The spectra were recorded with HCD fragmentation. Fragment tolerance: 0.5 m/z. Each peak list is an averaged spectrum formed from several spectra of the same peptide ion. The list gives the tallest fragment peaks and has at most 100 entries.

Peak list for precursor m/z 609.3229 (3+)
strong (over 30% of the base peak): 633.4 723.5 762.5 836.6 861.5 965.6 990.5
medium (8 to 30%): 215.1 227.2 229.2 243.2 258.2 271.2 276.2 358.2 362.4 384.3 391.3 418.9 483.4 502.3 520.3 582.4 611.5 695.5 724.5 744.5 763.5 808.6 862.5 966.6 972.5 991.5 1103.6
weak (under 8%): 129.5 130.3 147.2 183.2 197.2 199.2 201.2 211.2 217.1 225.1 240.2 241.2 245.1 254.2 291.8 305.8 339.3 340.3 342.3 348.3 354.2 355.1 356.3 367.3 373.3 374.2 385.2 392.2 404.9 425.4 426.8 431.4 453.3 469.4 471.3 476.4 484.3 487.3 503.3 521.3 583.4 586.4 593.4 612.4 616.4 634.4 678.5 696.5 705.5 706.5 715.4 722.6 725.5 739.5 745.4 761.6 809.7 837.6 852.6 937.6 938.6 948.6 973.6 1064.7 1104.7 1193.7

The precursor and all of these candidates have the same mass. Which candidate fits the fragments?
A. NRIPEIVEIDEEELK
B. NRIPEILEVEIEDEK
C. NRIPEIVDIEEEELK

Best fit: B
Series b and y, matched ions: 13 for A, 22 for B and 12 for C.

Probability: 99%
Labelled peaks:
* 147.2 = y1
* 243.2 = a2
* 254.2 = b2-NH3
* 258.2 = y2-H2O
* 271.2 = b2
* 276.2 = y2
* 362.4 = b6(2+)
* 373.3 = y3-H2O
* 374.2 = y3-NH3
* 384.3 = b3
* 385.2 = b3 isotope
* 391.3 = y3
* 392.2 = y3 isotope
* 418.9 = b7(2+)
* 483.4 = b8(2+)
* 502.3 = y4-H2O
* 520.3 = y4
* 521.3 = y4 isotope
* 582.4 = a5
* 593.4 = b5-NH3
* 633.4 = y5
* 634.4 = y5 isotope
* 695.5 = a6
* 705.5 = b6-H2O
* 723.5 = b6
* 724.5 = b6 isotope
* 744.5 = y6-H2O
* 762.5 = y6
* 763.5 = y6 isotope
* 836.6 = b7
* 837.6 = b7 isotope
* 861.5 = y7
* 862.5 = y7 isotope
* 965.6 = b8
* 966.6 = b8 isotope
* 972.5 = y8-H2O
* 990.5 = y8
* 991.5 = y8 isotope
* 1064.7 = b9
* 1103.6 = y9
* 1104.7 = y9 isotope
* 1193.7 = b10